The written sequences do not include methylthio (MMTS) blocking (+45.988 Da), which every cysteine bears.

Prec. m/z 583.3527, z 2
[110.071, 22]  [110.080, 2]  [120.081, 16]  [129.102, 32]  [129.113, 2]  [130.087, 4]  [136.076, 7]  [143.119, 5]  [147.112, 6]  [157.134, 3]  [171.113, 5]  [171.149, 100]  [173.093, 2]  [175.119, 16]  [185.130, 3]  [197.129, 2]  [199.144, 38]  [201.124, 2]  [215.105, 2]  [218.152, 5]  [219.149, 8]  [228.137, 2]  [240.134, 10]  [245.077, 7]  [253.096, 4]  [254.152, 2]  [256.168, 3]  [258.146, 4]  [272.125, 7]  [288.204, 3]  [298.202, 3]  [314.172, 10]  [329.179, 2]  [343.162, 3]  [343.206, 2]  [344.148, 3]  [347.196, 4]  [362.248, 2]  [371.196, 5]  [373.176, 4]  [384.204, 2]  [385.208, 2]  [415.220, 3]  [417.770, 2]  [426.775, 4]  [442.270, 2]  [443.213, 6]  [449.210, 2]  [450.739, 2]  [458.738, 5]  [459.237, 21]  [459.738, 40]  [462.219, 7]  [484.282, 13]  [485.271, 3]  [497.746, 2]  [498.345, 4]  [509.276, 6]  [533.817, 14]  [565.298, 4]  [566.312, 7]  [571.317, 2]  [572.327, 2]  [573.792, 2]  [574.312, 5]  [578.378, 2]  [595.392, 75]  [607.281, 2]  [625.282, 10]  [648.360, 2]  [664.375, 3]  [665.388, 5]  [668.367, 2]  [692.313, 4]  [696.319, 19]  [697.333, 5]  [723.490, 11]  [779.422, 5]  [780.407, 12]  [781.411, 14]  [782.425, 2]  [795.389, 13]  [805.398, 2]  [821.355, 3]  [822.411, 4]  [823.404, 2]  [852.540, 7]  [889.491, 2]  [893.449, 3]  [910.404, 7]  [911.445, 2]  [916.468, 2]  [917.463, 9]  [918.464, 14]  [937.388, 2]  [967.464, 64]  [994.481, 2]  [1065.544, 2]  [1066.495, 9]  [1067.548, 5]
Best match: VVDEKPPIIR, high
Modified residues: none
Calculated mass: 1164.6867 Da
Precursor mass error: +3.6 ppm
Backbone bonds with an ion: 8 of 9
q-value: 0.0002
Protein match: Apoptotic chromatin condensation inducer in the nucleus (Acin1, E9PST5)
Protein positions: 320-329
Observed mass: 1164.691 Da
Residues whose order the peaks leave open: P7-I8
Ions assigned: 129.113 -> imm. R, 171.149 -> a2, 175.119 -> y1, 199.144 -> b2, 288.204 -> y2, 298.202 -> y5^2, 314.172 -> b3, 344.148 -> int. VDE, 362.248 -> y6^2, 373.176 -> int. DEK, 415.220 -> a4, 417.770 -> y7-H2O^2, 426.775 -> y7^2, 443.213 -> b4, 484.282 -> y8^2, 498.345 -> y4, 533.817 -> y9^2, 571.317 -> b5, 595.392 -> y5, 668.367 -> b6, 723.490 -> y6, 852.540 -> y7

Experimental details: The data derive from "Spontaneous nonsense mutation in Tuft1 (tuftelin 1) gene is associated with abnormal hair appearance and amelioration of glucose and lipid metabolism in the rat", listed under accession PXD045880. The sample material stems from Rattus norvegicus. Peptides were produced with trypsin as the protease. Acquired on Orbitrap Exploris 480 with HCD.